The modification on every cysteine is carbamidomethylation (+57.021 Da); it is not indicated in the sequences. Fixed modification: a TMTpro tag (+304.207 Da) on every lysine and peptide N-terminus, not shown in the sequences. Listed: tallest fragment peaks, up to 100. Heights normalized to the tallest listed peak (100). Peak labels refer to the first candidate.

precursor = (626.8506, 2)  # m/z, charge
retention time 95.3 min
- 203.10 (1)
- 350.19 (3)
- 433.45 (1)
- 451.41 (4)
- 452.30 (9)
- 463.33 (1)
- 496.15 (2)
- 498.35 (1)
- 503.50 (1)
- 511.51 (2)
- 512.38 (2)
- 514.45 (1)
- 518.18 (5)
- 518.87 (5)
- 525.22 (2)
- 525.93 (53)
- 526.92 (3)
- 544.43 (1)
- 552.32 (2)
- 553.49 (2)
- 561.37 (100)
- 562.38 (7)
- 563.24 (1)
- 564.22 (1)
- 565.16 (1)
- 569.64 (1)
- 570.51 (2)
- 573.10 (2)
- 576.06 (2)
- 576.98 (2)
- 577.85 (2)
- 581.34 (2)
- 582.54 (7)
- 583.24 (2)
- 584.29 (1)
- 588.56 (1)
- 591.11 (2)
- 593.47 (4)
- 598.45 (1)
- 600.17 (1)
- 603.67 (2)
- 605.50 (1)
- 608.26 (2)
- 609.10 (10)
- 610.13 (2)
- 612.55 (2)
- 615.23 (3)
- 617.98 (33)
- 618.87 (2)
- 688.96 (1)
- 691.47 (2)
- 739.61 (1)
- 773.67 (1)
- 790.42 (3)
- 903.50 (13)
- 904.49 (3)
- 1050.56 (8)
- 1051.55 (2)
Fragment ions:
y3+: 350.19
b4+: 790.42
b5+: 903.50
b6+: 1050.56
precursor-H2O++: 617.98
b5+ iso1: 904.49
b6+ iso1: 1051.55
First choice: QEPMLFAL - near certain
Elemental formula: C52[13C]7H94N10[15N]2O15S | Theoretical neutral mass: 1251.6858 Da | Mass error: +0.7 ppm | Share of listed intensity explained: 19% | Cleavages seen: 3 of 7 | From protein: RNA-binding protein RO60 (RO60, P10155) | Protein positions: 89-96 | Neutral mass: 1251.687 Da | Order not fixed by the main ion series: Q1-M4, A7-L8

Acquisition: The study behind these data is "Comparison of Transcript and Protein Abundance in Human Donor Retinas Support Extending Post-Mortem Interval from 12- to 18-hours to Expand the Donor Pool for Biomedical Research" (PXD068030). The sample under study is from Homo sapiens. Conditions of this sample: material: retina (macular punch inferior to fovea); mixed in multiplex: post-mortem interval 12 h and 18 h, 7 donors; fraction: high pH fraction 23% acetonitrile. Proteolytic enzyme: trypsin. Mass spectrometer Orbitrap Eclipse, fragmentation CID. Fragment masses are of low resolution, good to about 0.5 m/z.